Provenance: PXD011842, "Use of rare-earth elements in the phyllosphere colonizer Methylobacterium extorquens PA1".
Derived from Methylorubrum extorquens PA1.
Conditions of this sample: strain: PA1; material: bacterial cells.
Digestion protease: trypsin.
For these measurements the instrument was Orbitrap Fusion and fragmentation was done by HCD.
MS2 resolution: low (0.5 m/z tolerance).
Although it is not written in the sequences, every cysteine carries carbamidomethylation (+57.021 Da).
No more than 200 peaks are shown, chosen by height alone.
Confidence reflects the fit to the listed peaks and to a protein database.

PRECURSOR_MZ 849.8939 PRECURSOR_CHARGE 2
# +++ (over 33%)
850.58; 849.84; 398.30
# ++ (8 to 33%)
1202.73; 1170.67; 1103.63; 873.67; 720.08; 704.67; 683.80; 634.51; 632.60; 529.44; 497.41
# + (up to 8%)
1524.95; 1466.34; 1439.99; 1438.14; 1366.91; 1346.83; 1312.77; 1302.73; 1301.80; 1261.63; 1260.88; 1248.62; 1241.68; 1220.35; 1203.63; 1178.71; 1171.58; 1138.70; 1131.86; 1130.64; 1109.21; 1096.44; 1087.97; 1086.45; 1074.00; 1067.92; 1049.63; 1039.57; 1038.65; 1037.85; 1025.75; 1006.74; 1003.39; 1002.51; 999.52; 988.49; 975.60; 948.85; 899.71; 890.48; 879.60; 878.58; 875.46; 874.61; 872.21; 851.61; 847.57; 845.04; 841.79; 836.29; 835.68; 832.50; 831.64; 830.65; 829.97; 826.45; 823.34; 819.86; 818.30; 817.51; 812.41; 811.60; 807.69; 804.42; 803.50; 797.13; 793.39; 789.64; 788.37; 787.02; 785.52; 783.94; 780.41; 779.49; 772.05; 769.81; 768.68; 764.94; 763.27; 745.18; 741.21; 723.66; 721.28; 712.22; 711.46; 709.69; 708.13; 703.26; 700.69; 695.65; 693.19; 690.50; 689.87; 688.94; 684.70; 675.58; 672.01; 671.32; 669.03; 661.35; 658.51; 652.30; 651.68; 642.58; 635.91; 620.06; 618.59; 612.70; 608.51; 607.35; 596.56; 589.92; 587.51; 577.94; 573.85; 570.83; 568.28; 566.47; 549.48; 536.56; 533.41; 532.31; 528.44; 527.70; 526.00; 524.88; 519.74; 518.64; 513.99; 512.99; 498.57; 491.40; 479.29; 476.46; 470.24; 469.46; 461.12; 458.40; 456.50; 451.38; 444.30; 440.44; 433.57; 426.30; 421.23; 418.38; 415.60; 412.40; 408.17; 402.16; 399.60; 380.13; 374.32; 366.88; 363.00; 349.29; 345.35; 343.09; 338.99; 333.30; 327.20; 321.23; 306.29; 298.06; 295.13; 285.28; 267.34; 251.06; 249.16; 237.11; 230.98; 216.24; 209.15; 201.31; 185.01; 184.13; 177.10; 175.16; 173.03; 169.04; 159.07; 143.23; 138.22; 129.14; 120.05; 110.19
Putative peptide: LFHVVDDPDEPEMR (prob. 0.99)
Mods: none | Molecular formula: C74H111N19O25S | Share of listed intensity explained: 25% | Bonds covered: 10 of 13 | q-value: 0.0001 | Observed mass: 1697.773 Da
What each peak is: 398.30 (b3); 1202.73 (y10); 720.08 (y12(2+)); 873.67 (y7); 497.41 (b4); 1103.63 (y9); 532.31 (y4); 1301.80 (y11); 826.45 (b7); 469.46 (a4); 1203.63 (y10+i); 661.35 (y5); 596.56 (b5); 642.58 (y11-H2O(2+)); 711.46 (b6); 988.49 (y8); 763.27 (b13(2+)); 306.29 (y2); 1302.73 (y11+i); 874.61 (y7+i); 110.19 (immonium H); 1524.95 (b13); 175.16 (y1); 1038.65 (b9); 533.41 (y4+i); 498.57 (b4+i); 1039.57 (b9+i)